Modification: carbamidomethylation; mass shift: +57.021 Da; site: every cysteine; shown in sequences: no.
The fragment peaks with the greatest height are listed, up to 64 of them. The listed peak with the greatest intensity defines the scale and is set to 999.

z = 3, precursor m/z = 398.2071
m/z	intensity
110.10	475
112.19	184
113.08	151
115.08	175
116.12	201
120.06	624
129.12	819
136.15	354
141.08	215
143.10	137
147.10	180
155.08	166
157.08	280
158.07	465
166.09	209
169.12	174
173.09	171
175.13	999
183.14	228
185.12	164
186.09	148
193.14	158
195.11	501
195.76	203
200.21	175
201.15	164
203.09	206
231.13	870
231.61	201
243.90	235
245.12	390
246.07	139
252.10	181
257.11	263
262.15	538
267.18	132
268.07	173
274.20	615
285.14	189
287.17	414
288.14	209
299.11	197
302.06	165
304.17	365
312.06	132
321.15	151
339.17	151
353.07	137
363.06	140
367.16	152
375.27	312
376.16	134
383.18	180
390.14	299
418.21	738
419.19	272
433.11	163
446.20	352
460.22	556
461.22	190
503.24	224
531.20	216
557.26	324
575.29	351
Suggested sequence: FRNLSDGEVR
ID confidence: 99%
Modifications: none
Molecular formula: C50H81N17O17
Precursor mass error: -0.1 ppm
Explained intensity: 28%
Bond coverage: 6 of 9
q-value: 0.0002
Taxon: Escherichia coli
Neutral mass: 1191.599 Da
Residues whose order the peaks leave open: F1-R2, L4-S5, G7-E8
Ion assignments: 175.13 = y1; 274.20 = y2; 460.22 = y4; 575.29 = y5; 304.17 = b2; 418.21 = b3; 367.16 = b6^2; 157.08 = y1-H2O; 120.06 = imm. F; 419.19 = b3+i; 461.22 = y4+i

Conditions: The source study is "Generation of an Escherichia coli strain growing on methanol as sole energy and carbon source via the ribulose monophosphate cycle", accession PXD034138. The material is from Escherichia coli. The sample: material: cells. Digestion was done with trypsin. Data acquired on Orbitrap Fusion Lumos. Fragment m/z values are accurate only to about 0.5.